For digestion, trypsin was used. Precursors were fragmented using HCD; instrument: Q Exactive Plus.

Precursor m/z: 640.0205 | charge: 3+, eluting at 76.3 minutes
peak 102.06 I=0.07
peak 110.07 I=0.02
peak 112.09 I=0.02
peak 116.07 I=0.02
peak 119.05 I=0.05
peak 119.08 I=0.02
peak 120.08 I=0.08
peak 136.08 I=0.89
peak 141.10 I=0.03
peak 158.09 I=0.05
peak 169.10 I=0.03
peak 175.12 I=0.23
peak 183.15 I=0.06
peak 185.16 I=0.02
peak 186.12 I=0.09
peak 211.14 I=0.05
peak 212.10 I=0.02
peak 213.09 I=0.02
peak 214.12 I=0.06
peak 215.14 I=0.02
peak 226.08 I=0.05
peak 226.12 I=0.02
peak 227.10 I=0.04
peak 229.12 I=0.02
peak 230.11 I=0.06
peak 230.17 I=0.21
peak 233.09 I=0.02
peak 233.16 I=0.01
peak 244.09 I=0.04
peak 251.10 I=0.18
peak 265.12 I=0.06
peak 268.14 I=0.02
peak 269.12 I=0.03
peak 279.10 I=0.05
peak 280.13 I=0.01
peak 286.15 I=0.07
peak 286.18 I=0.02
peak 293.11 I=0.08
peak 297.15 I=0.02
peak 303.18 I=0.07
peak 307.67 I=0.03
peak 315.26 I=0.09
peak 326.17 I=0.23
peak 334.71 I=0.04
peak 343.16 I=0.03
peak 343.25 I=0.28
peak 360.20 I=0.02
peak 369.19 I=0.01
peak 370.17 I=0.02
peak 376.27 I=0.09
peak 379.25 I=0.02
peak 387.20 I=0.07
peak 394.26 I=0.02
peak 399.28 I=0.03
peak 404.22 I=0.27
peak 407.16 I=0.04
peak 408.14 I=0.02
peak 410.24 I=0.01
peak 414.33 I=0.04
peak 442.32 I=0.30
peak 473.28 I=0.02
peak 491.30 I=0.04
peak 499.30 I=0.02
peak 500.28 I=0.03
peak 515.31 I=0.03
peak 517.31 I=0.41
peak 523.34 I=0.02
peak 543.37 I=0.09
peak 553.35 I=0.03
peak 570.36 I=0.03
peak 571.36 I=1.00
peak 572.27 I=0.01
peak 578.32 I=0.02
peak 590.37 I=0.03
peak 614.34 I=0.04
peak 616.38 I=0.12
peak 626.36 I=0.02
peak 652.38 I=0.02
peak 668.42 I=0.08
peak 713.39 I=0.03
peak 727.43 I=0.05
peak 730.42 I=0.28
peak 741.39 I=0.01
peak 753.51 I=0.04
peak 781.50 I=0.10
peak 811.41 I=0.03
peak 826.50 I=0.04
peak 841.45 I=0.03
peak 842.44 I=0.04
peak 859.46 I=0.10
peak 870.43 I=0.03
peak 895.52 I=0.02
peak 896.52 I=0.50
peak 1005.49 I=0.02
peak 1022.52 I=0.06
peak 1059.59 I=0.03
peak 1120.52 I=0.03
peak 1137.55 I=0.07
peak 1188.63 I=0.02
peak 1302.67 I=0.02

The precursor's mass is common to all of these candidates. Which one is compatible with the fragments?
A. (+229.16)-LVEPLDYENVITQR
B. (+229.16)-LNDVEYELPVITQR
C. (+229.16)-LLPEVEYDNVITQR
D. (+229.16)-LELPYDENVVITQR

A = (+229.16)-LVEPLDYENVITQR.

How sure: high
Peak identities: 102.06: imm(E), 112.09: imm(R-NH3), 136.08: imm(Y), 158.09: y1-NH3, 175.12: y1, 183.15: int PL-CO, 186.12: int NV-CO, 211.14: int PL, 212.10: int TQ-H2O, 214.12: int NV, 215.14: int IT, 226.08: int EN-H2O, 227.10: int EP, 229.12: int VE, 230.11: int TQ, 230.17: intact tag, 244.09: int EN, 251.10: int DY-CO, 265.12: int YE-CO, 279.10: int DY, 286.15: y2-NH3, 293.11: int YE, 303.18: y2, 315.26: a1, 326.17: int VEP, 343.16: int ENV, 343.25: b1, 387.20: y3-NH3, 404.22: y3, 407.16: int YEN, 408.14: int DYE, 414.33: a2, 442.32: b2, 499.30: y4-H2O, 500.28: y4-NH3, 517.31: y4, 543.37: a3, 553.35: b3-H2O, 571.36: b3, 616.38: y5, 668.42: b4, 713.39: y6-NH3, 730.42: y6, 753.51: a5, 781.50: b5, 841.45: y7-H2O, 842.44: y7-NH3, 859.46: y7, 896.52: b6, 1005.49: y8-NH3, 1022.52: y8, 1059.59: b7, 1120.52: y9-NH3, 1137.55: y9, 1188.63: b8, 1302.67: b9